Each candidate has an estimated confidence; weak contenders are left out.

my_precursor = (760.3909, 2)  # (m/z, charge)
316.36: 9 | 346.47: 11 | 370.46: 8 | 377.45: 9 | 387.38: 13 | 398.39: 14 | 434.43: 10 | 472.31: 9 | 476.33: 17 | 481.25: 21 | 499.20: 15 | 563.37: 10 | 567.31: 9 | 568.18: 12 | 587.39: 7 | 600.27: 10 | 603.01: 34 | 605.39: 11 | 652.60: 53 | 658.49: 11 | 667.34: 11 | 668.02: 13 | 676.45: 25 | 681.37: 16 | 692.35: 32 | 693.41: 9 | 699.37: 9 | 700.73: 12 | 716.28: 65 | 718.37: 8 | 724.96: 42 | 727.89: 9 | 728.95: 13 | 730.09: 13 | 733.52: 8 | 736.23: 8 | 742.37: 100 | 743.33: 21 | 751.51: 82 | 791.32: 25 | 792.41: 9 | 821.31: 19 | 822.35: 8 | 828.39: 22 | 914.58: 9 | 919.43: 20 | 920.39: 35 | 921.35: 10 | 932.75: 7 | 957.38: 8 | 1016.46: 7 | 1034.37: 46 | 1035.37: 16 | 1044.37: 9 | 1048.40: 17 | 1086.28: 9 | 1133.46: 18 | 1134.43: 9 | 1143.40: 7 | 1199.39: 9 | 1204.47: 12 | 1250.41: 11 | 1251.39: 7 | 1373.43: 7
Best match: SEVAVDKVSEVTEK (99%)
Elemental formula: C64H110N16O26 | Monoisotopic mass: 1518.7777 Da | Mass error: -6.9 ppm | Matched intensity: 40% | Bonds covered: 11 of 13 | From protein: Putative glutamic acid-rich protein (A0A7S5HG48) | Position in protein: 6-19 | Observed mass: 1518.767 Da | Residues the ladder does not order: S1-E2, T12-E13
Labelled peaks: y(4) at 476.33; y(10) 2+ at 567.31; y(5)-H2O at 587.39; y(11) 2+ at 603.01; y(5) at 605.39; y(12) 2+ at 652.60; y(6) at 692.35; y(6) iso1 at 693.41; prec-H2O 2+ at 751.51; y(7) at 791.32; y(7) iso1 at 792.41; b(8) at 828.39; y(8) at 919.43; y(9) at 1034.37; y(9) iso1 at 1035.37; b(10) at 1044.37; y(10) at 1133.46; y(10) iso1 at 1134.43; b(11) at 1143.40; y(11) at 1204.47; b(13) at 1373.43

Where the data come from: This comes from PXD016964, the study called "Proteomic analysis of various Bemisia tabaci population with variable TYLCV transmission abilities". organism=Bemisia tabaci. The sample: material: whole adult insects; medium: cotton seedlings. Proteins were cut into peptides with trypsin. For these measurements the instrument was LTQ Orbitrap Velos. Fragment tolerance: 0.5 m/z.